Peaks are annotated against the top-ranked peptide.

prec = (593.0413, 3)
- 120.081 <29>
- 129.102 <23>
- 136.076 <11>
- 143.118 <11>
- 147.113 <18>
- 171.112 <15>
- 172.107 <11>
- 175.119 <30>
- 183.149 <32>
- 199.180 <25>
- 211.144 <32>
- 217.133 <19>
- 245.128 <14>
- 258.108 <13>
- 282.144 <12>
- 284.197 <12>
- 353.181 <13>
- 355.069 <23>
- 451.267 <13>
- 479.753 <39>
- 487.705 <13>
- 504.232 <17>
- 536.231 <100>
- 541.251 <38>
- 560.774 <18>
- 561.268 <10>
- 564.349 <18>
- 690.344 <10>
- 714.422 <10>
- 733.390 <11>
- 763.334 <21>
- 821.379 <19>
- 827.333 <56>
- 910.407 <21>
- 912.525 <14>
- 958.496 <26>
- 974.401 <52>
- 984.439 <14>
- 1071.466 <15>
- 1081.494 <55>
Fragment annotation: 147.113 (y1 +K), 129.102 (y1-H2O)
Likeliest peptide: IALRELGNLGKVPGIVK, weak
Neutral mass: 1776.102 Da
Likely also present: QAVAVLLPYMEEEKR, charge 3, m/z 592.65; its peaks: 175.119 (y1), 690.344 (y5), 821.379 (y6), 984.439 (y7), 1081.494 (y8)

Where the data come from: The proteins had been digested by trypsin. Spectra were recorded on Orbitrap Exploris 480 using HCD fragmentation.